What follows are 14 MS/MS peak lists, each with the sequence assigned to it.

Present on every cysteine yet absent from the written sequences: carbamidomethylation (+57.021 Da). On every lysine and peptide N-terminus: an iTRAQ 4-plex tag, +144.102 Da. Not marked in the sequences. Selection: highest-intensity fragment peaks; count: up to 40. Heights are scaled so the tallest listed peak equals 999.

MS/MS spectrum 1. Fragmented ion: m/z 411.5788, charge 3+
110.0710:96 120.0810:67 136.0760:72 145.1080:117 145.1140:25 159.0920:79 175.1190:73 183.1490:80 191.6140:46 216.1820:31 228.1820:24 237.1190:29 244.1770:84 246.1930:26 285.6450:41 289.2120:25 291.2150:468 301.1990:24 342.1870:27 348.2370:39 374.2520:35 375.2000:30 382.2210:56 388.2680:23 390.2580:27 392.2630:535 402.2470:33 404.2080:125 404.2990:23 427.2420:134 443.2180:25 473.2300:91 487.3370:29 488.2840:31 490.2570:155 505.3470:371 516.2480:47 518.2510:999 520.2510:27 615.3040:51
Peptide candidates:
1. VCNPIITK [very strong, 99%]
Fragment annotation:
y1: 291.2150
y2: 392.2630
y3: 505.3470
b1: 244.1770
b2: 404.2080
b3: 518.2510
b4: 615.3040
y2-H2O: 374.2520
y3-H2O: 487.3370
a1: 216.1820
a3: 490.2570
intact tag: 145.1080

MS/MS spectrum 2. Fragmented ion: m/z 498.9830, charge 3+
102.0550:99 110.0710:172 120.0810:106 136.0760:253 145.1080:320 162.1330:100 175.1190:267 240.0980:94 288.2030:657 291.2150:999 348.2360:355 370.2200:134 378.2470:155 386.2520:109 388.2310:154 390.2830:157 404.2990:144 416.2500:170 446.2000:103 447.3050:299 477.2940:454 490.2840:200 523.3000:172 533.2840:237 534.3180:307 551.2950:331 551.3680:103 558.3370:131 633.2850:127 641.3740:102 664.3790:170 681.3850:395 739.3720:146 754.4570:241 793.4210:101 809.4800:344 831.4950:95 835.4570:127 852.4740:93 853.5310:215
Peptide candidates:
1. KSGVGNIFIK [strong, 90%]
Fragment annotation:
y1: 291.2150
y2: 404.2990
y3: 551.3680
b6: 831.4950
b6 2+: 416.2500
imm F: 120.0810
intact tag: 145.1080

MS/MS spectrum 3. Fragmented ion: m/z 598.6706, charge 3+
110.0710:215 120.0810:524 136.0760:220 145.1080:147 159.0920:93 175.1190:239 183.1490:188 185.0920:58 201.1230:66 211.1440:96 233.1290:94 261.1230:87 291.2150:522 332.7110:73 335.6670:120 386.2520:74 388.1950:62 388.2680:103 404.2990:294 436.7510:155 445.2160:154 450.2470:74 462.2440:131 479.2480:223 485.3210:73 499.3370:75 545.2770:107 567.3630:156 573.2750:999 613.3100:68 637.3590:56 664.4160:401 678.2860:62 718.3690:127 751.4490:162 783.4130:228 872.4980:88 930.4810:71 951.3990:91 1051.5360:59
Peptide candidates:
1. GDAGQPLFLSPYIK [very strong, 99%]
Fragment annotation:
y1: 291.2150
y2: 404.2990
y3: 567.3630
y4: 664.4160
y4 2+: 332.7110
y5: 751.4490
b3: 388.1950
b4: 445.2160
b5: 573.2750
b7: 783.4130
b8: 930.4810
a5: 545.2770
PL-CO internal: 183.1490
SP internal: 185.0920
LS internal: 201.1230
PL internal: 211.1440
PY-CO internal: 233.1290
PY internal: 261.1230
imm F: 120.0810
imm Y: 136.0760
intact tag: 145.1080

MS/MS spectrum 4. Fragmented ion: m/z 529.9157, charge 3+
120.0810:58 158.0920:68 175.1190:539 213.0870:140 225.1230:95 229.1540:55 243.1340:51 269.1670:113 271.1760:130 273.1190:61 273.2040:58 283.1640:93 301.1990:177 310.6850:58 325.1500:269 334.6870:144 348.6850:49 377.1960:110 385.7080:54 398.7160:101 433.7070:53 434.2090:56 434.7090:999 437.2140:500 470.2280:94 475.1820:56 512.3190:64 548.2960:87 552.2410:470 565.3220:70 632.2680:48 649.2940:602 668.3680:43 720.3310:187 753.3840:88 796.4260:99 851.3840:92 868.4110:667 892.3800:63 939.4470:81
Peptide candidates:
1. RYTMGDAPDFDR [very strong, 99%]
Fragment annotation:
y1: 175.1190
y3: 437.2140
y4: 552.2410
y5: 649.2940
y5 2+: 325.1500
y6: 720.3310
y8: 892.3800
b3: 565.3220
b3 2+: 283.1640
b4 2+: 348.6850
b5: 753.3840
b5 2+: 377.1960
b6: 868.4110
b6 2+: 434.7090
b7: 939.4470
b7 2+: 470.2280
y1-NH3: 158.0920
y2-NH3: 273.1190
y5-NH3: 632.2680
b3-NH3: 548.2960
b6-NH3: 851.3840
PD internal: 213.0870
PDFD internal: 475.1820
imm F: 120.0810

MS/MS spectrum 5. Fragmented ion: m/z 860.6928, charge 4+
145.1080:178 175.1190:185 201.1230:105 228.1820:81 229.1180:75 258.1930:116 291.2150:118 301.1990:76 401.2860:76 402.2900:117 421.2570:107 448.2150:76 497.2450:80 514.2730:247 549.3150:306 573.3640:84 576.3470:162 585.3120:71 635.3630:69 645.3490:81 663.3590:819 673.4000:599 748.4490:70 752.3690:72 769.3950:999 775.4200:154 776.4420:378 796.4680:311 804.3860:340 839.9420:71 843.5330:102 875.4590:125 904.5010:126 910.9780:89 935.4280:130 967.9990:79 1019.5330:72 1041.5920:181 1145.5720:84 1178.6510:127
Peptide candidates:
1. IYQNIQDGSLDLDAAESGVQHKPSAPQGGR [strong, 90%]
2. IYQNIQDGSLDLNAAESGVQHKPSAPQGGR via the M+1 peak [very weak, 10%]
Fragment annotation (first sequence):
y1: 175.1190
y5: 514.2730
y6: 585.3120
y8: 769.3950
y9: 1041.5920
y10: 1178.6510
y14 2+: 775.4200
y15 2+: 839.9420
y16 2+: 875.4590
y17 2+: 910.9780
b1: 258.1930
b2: 421.2570
b3: 549.3150
b4: 663.3590
b5: 776.4420
b6: 904.5010
b7: 1019.5330
y5-NH3: 497.2450
y8-NH3: 752.3690
b4-H2O: 645.3490
b9-H2O: 1145.5720
a4: 635.3630
a5: 748.4490
SL internal: 201.1230
LD internal: 229.1180
intact tag: 145.1080

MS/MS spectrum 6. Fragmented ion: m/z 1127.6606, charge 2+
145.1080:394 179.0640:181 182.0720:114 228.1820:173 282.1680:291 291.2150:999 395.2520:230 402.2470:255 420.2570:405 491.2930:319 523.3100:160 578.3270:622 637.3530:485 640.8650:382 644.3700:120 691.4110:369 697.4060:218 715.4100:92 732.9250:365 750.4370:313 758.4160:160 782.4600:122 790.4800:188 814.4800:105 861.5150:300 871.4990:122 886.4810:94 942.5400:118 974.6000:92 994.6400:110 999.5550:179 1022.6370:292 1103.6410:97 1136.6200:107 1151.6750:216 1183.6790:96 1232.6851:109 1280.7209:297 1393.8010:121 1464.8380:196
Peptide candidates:
1. HLQNLKEEIAVLSAEK [very strong, 99%]
Fragment annotation:
y1: 291.2150
y2: 420.2570
y3: 491.2930
y4: 578.3270
y5: 691.4110
y6: 790.4800
y7: 861.5150
y8: 974.6000
y9: 1103.6410
y10: 1232.6851
b1: 282.1680
b2: 395.2520
b3: 523.3100
b4: 637.3530
b5: 750.4370
b6: 1022.6370
b7: 1151.6750
b8: 1280.7209
b8 2+: 640.8650
b9: 1393.8010
b9 2+: 697.4060
b10: 1464.8380
b10 2+: 732.9250
b11 2+: 782.4600
y2-H2O: 402.2470
a6: 994.6400
LKEE internal: 644.3700
intact tag: 145.1080

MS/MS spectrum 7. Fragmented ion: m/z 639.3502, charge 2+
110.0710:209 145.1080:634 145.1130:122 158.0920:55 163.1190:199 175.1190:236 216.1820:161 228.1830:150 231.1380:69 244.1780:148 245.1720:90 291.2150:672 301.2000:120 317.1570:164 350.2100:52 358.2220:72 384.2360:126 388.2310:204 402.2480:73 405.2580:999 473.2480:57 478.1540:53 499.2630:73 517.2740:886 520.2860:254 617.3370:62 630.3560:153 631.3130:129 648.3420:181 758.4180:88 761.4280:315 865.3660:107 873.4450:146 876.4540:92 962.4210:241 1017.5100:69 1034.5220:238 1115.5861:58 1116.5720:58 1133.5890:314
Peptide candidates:
1. VGTDIQDNK [very strong, 99%]
Fragment annotation:
y1: 291.2150
y2: 405.2580
y3: 520.2860
y4: 648.3420
y5: 761.4280
y6: 876.4540
y8: 1034.5220
b1: 244.1780
b2: 301.2000
b3: 402.2480
b4: 517.2740
b5: 630.3560
b6: 758.4180
b7: 873.4450
y2-NH3: 388.2310
y4-NH3: 631.3130
b3-H2O: 384.2360
b4-H2O: 499.2630
a1: 216.1820
intact tag: 145.1080

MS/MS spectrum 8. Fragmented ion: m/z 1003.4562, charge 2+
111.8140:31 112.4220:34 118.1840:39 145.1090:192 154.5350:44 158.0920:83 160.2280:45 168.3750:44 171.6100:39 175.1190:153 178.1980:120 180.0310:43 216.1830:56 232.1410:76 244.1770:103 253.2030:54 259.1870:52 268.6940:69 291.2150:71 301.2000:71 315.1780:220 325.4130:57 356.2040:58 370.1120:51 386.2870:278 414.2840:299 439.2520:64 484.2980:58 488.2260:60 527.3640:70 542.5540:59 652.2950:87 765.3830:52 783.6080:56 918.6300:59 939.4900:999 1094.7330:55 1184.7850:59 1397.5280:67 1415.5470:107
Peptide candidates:
1. VGLIGSCTNSSYEDM(+15.99)GR [strong, 90%]
Fragment annotation:
y1: 175.1190
y2: 232.1410
b1: 244.1770
b2: 301.2000
b3: 414.2840
b4: 527.3640
y1-NH3: 158.0920
y3-CH4SO: 315.1780
y13-CH4SO: 1415.5470
a1: 216.1830
a3: 386.2870
intact tag: 145.1090

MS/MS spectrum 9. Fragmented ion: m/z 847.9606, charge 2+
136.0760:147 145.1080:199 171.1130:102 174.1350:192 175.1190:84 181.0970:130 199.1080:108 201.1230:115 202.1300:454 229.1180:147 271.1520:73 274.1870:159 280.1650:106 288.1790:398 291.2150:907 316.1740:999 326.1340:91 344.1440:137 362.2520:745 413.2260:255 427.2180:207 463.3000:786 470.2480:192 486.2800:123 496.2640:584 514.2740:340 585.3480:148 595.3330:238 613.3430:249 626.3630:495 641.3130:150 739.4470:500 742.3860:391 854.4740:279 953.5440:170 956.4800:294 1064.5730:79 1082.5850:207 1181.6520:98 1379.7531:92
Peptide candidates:
1. GNPTVEVDLYTAK [very strong, 99%]
Fragment annotation:
y1: 291.2150
y2: 362.2520
y3: 463.3000
y4: 626.3630
y5: 739.4470
y6: 854.4740
y7: 953.5440
y8: 1082.5850
y9: 1181.6520
y11: 1379.7531
b1: 202.1300
b2: 316.1740
b3: 413.2260
b4: 514.2740
b5: 613.3430
b6: 742.3860
b8: 956.4800
y1-NH3: 274.1870
y8-H2O: 1064.5730
b4-H2O: 496.2640
b5-H2O: 595.3330
a1: 174.1350
a2: 288.1790
a4: 486.2800
a5: 585.3480
PT-CO internal: 171.1130
PT-H2O internal: 181.0970
PT internal: 199.1080
TV internal: 201.1230
VE internal: 229.1180
EVD-H2O internal: 326.1340
EVD internal: 344.1440
PTVE internal: 427.2180
PTVEVD internal: 641.3130
imm Y: 136.0760
intact tag: 145.1080

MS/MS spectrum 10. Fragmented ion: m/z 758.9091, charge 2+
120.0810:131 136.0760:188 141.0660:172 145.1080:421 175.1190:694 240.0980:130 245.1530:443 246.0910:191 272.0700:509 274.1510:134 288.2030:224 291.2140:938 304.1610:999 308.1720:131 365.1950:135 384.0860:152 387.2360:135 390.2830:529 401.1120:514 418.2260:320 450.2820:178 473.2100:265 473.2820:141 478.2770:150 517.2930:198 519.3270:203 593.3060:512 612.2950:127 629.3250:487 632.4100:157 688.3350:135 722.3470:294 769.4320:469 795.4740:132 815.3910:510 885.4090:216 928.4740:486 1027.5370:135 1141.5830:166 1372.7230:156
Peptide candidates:
1. YGIDEYLEVK [very strong, 99%]
Fragment annotation:
y1: 291.2140
y2: 390.2830
y3: 519.3270
y4: 632.4100
y5: 795.4740
b1: 308.1720
b2: 365.1950
b3: 478.2770
b4: 593.3060
b5: 722.3470
b6: 885.4090
a3: 450.2820
imm Y: 136.0760
intact tag: 145.1080

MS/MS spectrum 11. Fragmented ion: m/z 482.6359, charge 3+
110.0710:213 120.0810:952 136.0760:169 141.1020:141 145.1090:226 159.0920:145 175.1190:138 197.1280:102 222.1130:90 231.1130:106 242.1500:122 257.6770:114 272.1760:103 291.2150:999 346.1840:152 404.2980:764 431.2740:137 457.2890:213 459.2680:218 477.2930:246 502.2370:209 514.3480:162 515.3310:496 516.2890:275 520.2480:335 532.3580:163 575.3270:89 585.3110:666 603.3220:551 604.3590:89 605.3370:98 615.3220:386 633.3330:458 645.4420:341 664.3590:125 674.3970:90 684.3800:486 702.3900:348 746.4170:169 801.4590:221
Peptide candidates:
1. SNLGSVVLQLK [very strong, 99%]
Fragment annotation:
y1: 291.2150
y2: 404.2980
y3: 532.3580
y4: 645.4420
b2: 346.1840
b3: 459.2680
b4: 516.2890
b5: 603.3220
b6: 702.3900
b7: 801.4590
y3-H2O: 514.3480
y3-NH3: 515.3310
b5-H2O: 585.3110
b6-H2O: 684.3800
a3: 431.2740
a5: 575.3270
a6: 674.3970
LQ internal: 242.1500
intact tag: 145.1090

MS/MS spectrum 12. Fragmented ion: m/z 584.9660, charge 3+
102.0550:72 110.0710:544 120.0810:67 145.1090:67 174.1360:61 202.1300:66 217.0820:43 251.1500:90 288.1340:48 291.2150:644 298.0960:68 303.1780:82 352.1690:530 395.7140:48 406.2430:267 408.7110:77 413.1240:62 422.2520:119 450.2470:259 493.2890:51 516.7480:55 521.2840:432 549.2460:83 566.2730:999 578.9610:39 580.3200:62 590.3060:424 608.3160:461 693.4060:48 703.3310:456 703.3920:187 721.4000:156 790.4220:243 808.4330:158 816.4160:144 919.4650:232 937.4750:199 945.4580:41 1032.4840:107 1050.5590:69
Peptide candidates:
1. GTFASLSELHCDK [very strong, 99%]
Fragment annotation:
y1: 291.2150
y2: 406.2430
y3: 566.2730
y4: 703.3310
y4 2+: 352.1690
y5: 816.4160
y5 2+: 408.7110
y6: 945.4580
y7: 1032.4840
y7 2+: 516.7480
b1: 202.1300
b2: 303.1780
b3: 450.2470
b4: 521.2840
b5: 608.3160
b6: 721.4000
b7: 808.4330
b8: 937.4750
b9: 1050.5590
y3-NH3: 549.2460
b5-H2O: 590.3060
b6-H2O: 703.3920
b7-H2O: 790.4220
b8-H2O: 919.4650
a1: 174.1360
a3: 422.2520
a4: 493.2890
a5: 580.3200
a6: 693.4060
prec-H2O 3+: 578.9610
SE internal: 217.0820
LH internal: 251.1500
HC internal: 298.0960
HCD internal: 413.1240
imm E: 102.0550
imm H: 110.0710
imm F: 120.0810
intact tag: 145.1090

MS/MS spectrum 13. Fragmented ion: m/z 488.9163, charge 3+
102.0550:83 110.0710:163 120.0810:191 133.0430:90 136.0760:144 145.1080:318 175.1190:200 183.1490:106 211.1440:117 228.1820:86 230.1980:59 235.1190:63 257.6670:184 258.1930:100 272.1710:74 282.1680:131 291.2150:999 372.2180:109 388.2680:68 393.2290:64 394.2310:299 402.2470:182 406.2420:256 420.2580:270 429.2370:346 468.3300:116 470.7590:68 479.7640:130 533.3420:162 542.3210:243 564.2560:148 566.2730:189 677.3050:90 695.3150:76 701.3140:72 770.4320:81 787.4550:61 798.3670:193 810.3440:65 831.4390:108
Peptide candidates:
1. HFILDECDK [very strong, 99%]
Fragment annotation:
y1: 291.2150
y2: 406.2420
y3: 566.2730
y4: 695.3150
y5: 810.3440
b1: 282.1680
b2: 429.2370
b3: 542.3210
b5: 770.4320
y4-H2O: 677.3050
imm E: 102.0550
imm H: 110.0710
imm F: 120.0810
imm C(cam): 133.0430
intact tag: 145.1080

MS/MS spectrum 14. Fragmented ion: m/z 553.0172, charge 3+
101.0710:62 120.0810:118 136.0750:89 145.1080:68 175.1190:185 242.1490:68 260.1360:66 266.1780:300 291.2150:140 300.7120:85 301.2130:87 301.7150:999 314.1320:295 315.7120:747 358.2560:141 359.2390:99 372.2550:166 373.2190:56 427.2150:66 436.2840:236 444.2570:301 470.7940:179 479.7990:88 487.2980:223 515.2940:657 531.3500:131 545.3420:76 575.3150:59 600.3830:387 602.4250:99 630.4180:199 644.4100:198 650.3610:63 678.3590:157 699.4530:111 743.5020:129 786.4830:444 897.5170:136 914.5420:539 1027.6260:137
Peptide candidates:
1. KNVIQSVLQAIR [very strong, 99%]
Fragment annotation:
y1: 175.1190
y3: 359.2390
y4: 487.2980
y5: 600.3830
y6: 699.4530
y7: 786.4830
y8: 914.5420
y9: 1027.6260
b2: 531.3500
b2 2+: 266.1780
b3: 630.4180
b3 2+: 315.7120
b4: 743.5020
b4 2+: 372.2550
b5 2+: 436.2840
b6 2+: 479.7990
y8-NH3: 897.5170
b6-H2O 2+: 470.7940
a3: 602.4250
IQ internal: 242.1490
imm Q: 101.0710
intact tag: 145.1080

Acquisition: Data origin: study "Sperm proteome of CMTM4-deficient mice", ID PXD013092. Taxon: Mus musculus. Sample details: material: sperm; itraq mix: Cmtm4 knockout and wild type. Digestion of the proteins employed trypsin. Analysis was carried out on Q Exactive.